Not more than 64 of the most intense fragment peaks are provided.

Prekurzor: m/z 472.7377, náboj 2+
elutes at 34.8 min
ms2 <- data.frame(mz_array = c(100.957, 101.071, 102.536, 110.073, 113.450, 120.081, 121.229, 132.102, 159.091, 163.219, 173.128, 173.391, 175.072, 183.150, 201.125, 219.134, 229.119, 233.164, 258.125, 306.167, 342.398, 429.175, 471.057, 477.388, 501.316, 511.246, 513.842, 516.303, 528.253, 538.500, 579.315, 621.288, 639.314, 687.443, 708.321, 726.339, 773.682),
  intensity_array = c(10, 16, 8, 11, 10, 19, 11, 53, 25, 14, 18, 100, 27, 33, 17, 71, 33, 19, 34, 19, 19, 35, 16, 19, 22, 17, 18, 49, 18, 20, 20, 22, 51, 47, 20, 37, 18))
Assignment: AGQGDPLSSL
Chance of being right: 0.65
Neutral mass: 943.461 Da
Fragment ions: 101.071 a_2; 132.102 y_1; 201.125 y_2-H2O; 219.134 y_2; 306.167 y_3; 429.175 b_5; 516.303 y_5; 639.314 b_7; 708.321 b_8-H2O; 726.339 b_8

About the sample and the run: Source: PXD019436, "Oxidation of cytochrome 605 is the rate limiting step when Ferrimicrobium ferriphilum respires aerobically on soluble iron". Sample from Ferrimicrobium acidiphilum DSM 19497. Sample details: run type: fraction series; strain: DSM 19497; material: cells; fraction: basic reverse phase fraction 04. Protein cleavage by trypsin. Fragmentation was carried out by HCD, with Orbitrap Fusion as the instrument.